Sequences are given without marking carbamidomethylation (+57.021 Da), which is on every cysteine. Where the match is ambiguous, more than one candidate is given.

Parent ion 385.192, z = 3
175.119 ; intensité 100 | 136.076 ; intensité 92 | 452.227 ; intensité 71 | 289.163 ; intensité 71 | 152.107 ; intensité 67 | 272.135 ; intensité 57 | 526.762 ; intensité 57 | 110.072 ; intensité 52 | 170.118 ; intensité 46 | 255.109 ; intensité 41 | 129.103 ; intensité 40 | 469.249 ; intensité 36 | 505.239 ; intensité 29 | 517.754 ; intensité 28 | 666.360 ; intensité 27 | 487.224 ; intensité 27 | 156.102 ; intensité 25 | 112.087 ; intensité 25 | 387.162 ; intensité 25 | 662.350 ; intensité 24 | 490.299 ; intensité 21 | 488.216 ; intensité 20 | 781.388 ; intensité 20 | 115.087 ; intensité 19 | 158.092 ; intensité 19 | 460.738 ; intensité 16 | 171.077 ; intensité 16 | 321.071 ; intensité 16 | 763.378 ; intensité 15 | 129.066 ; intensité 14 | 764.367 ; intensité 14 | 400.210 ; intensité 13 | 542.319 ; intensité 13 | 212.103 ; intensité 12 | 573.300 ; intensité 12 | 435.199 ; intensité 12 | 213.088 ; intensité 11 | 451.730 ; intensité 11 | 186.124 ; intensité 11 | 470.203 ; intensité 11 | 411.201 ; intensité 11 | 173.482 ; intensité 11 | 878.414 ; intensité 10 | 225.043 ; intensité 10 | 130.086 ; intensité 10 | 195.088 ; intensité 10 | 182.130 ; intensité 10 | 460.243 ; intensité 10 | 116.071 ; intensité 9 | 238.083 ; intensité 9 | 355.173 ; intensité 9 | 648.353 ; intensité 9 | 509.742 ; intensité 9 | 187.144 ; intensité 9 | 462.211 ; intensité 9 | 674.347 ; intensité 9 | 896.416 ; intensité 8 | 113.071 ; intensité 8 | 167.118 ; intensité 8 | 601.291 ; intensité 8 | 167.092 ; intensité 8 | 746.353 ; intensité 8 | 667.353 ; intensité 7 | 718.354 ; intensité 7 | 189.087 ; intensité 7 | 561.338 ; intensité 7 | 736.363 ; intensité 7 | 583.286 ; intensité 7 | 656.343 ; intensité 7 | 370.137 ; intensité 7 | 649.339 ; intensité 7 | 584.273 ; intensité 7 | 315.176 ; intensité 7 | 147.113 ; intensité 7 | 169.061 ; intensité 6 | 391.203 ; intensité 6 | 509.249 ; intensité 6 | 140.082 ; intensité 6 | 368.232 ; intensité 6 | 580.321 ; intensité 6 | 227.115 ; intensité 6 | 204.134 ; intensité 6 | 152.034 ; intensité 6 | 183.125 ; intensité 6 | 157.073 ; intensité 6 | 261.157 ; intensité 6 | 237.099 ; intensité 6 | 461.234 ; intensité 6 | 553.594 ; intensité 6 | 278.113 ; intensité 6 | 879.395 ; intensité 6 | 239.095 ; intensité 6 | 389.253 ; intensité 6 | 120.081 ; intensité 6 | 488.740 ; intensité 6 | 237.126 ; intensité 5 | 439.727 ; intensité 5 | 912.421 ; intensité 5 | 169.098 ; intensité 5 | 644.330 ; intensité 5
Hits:
  TDRDK(hib)YNR (confidence 0.90)
Modified residues: hydroxyisobutyrylation on K5 | Elemental formula: C47H76N16O18 | Calculated mass: 1152.5523 Da | Matched intensity: 46% | Cleavages seen: 7 of 7 | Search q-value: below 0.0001 | Stretches of unproven order: none
Peaks accounted for:
112.09 → imm. R-NH3
136.08 → imm. Y
158.09 → y1-NH3
175.12 → y1
189.09 → a2
272.14 → y2-NH3
278.11 → int(YN)
289.16 → y2
355.17 → b3-H2O
387.16 → int(DRD)
435.20 → y3-NH3
452.23 → y3
460.24 → y6-H2O^2
460.74 → y6-NH3^2
469.25 → y6^2
470.20 → b4-H2O
488.22 → b4
517.75 → y7-H2O^2
526.76 → y7^2
648.35 → y4-H2O
649.34 → y4-NH3
666.36 → y4
763.38 → y5-H2O
764.37 → y5-NH3
781.39 → y5

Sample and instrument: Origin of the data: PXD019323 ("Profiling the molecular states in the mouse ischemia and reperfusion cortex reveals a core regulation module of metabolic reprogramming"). Sample source (organism): Mus musculus. Peptides were generated by digestion with trypsin. Spectra from Q Exactive Plus, fragmentation method HCD.